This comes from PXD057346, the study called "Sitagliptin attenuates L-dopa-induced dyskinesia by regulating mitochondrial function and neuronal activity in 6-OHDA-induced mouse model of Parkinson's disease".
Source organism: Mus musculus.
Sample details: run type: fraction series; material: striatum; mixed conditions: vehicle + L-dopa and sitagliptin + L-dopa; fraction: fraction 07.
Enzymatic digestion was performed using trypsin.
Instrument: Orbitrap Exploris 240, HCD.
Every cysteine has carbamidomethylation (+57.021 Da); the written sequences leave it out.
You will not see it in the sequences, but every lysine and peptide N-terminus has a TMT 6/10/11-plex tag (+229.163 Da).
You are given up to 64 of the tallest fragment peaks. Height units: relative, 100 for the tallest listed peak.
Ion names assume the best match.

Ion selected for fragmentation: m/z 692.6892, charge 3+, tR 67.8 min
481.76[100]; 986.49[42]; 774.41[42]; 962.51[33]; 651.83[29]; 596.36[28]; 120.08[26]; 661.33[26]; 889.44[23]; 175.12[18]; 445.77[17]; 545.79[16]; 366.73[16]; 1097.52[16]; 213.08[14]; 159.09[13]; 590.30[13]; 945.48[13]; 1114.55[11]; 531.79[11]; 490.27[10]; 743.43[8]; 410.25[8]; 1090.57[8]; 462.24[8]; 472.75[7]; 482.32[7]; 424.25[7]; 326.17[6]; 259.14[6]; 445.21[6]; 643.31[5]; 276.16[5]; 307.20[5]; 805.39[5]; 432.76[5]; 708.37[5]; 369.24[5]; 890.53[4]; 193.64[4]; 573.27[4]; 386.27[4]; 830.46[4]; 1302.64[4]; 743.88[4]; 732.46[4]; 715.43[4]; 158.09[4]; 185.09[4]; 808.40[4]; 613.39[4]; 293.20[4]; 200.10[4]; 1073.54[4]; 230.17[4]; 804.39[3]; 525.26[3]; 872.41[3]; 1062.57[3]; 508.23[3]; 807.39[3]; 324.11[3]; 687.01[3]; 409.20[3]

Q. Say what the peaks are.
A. y1+ +R at 175.12; y2+ +T at 276.16; y3+ +W at 462.24; y4+ +Q at 590.30; y5+ +A at 661.33; y6+ +L at 774.41; y7+ +D at 889.44; y8+ +P at 986.49; y9+ +Q at 1114.55; b1+ +R at 386.27; b1++ at 193.64; b3+ +LN at 613.39; b3++ at 307.20; b5++ +FS at 424.25; b6+ +D at 962.51; b6++ at 481.76; b7+ +Q at 1090.57; b7++ at 545.79; b9+ +PD at 1302.64; b9++ at 651.83; b10++ +L at 708.37; b11++ +A at 743.88; y1-NH3+ at 158.09; y2-NH3+ at 259.14; y3-NH3+ at 445.21; y4-NH3+ at 573.27; y7-NH3+ at 872.41; y9-NH3+ at 1097.52; b2-NH3+ at 482.32; b3-NH3+ at 596.36; b4-NH3+ at 743.43; b5-NH3+ at 830.46; b6-NH3+ at 945.48; b6-H2O++ at 472.75; b7-NH3+ at 1073.54; b9-NH3++ at 643.31; a7+ at 1062.57; prec-NH3+++ at 687.01; internal-PD-CO at 185.09; internal-AQ at 200.10; internal-PD at 213.08; internal-PDL at 326.17; internal-PDLAQ at 525.26; imm F at 120.08; imm W at 159.09; cleaved tag at 230.17

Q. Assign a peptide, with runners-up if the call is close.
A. RLNFSDQPDLAQWTR
Probability correct: 0.99

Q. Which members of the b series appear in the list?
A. b1, b3, b5, b6, b7, b9, b10 and b11.

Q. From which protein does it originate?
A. E3 ubiquitin-protein ligase UBR2 (Ubr2, Q6WKZ8), residues 1234 to 1248.

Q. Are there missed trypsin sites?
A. Missed after R1; count 1.

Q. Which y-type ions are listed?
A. y1, y2, y3, y4, y5, y6, y7, y8 and y9.